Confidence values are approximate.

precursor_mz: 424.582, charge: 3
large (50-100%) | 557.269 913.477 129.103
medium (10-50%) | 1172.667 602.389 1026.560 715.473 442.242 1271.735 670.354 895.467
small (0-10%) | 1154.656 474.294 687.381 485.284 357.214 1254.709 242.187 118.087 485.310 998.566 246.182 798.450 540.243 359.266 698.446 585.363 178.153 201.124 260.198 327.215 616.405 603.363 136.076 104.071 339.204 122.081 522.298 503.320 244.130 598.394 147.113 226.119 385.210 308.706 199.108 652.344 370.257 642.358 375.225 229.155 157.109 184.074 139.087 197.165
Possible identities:
* RGLDDIKDLKV - very high, 99%
Formula: C55H98N16O18
Calculated monoisotopic mass: 1270.7245 Da
Backbone bonds with an ion: 8 of 10
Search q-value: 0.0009
Precursor neutral mass: 1270.724 Da
Residues whose order the peaks leave open: R1-L3
Ion assignments:
b5 557.269
b8 913.477
y5 602.389
b9 1026.560
y6 715.473
b4 442.242
prec 1271.735
b6 670.354
b8-H2O 895.467
b10 1154.656
y4 474.294
internal DIK 357.214
internal IK 242.187
y1 118.087
internal KDLK 485.310
a9 998.566
y2 246.182
b7 798.450
b5-NH3 540.243
y3 359.266
y6-NH3 698.446
y5-NH3 585.363
b3 327.215
internal KD 244.130
b6-H2O 652.344
a6 642.358
y2-NH3 229.155

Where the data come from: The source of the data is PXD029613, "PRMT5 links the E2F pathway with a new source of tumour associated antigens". Derived from Homo sapiens. Experimental condition: strain: HCT116; material: colon cancer cells. The peptides were not produced by a protease digestion step. Instrument | Orbitrap Fusion Lumos.